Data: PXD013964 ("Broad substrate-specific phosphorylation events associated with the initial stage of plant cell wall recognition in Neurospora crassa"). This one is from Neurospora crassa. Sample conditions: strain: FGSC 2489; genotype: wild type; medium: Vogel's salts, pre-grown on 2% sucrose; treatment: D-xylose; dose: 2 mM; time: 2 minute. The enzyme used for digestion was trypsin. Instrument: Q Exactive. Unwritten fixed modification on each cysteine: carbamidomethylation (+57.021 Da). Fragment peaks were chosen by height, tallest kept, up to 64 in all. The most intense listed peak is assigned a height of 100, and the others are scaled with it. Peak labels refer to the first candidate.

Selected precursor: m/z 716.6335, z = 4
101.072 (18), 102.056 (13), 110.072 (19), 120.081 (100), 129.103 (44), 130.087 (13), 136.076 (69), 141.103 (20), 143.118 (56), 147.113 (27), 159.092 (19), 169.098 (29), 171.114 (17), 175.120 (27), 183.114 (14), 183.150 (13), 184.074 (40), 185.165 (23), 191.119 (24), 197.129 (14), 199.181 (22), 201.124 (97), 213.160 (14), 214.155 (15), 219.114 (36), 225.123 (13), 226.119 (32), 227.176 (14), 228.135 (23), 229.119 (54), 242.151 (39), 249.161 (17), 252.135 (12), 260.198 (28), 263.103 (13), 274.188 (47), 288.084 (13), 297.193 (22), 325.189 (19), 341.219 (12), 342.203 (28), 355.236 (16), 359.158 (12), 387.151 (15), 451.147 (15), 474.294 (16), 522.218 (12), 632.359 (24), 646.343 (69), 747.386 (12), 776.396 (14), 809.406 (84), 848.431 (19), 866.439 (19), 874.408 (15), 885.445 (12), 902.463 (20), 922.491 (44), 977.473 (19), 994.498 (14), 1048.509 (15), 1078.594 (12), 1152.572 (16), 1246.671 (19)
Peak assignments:
101.07 → imm. Q
102.06 → imm. E
110.07 → imm. H
120.08 → imm. F
129.10 → y1-H2O
130.09 → y1-NH3
136.08 → imm. Y
147.11 → y1
201.12 → a2
229.12 → b2
260.20 → y2
341.22 → internal QIV
342.20 → b3
355.24 → internal ILQ
776.40 → y6
1152.57 → y10
Peptide: DIILQIVSSEITGDKVFASAYSHELK (0.60) or something unlisted (0.40)
Measured neutral mass: 2862.505 Da